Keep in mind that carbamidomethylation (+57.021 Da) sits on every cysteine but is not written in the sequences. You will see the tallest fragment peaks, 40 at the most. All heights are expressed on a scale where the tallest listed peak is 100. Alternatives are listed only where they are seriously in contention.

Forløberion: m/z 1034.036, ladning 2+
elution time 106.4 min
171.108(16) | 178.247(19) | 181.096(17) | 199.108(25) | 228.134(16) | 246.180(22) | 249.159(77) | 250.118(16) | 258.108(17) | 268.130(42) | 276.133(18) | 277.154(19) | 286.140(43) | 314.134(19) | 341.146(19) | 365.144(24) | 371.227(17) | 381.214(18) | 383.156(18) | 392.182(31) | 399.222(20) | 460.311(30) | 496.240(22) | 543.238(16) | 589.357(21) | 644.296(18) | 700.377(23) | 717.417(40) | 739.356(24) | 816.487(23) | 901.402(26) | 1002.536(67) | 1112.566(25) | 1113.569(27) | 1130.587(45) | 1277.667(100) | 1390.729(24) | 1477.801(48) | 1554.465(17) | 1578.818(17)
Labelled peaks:
  246.180 y(2)
  460.311 y(4)
  589.357 y(5)
  717.417 y(6)
  816.487 y(7)
  1002.536 y(9)
  1130.587 y(10)
  1277.667 y(11)
  1477.801 y(13)
  1578.818 y(14)
  277.154 b(2)
  392.182 b(3)
  700.377 y(6)-NH3
  1113.569 y(10)-NH3
  249.159 a(2)
  181.096 internal PT-H2O
  199.108 internal PT
  228.134 internal VQ
  258.108 internal QE
  268.130 internal PTS-H2O
  276.133 internal FQ
  286.140 internal PTS
  314.134 internal DPT
  399.222 internal PTSL
Match: YLDPTSLFQGEVQETIVK [almost certain]
Modified residues: none; Formula: C94H147N21O31; Calculated monoisotopic mass: 2066.0572 Da; Bonds covered: 12 of 17; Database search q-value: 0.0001; From protein: Uncharacterized protein (g.22145, A0A1B6GCI3); Protein positions: 361-378; Measured neutral mass: 2066.057 Da; Residues the ladder does not order: Y1-L2, S6-L7, G10-E11, T15-I16, V17-K18

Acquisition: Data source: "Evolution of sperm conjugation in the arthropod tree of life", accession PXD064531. Sample details: organism: Cuerna striata; material: spermatostyles (pooled from several males); extract: SDS-PAGE gel slice, in-gel tryptic digest; fraction: gel slice 3. The protease used was trypsin. Run on Orbitrap Fusion Lumos.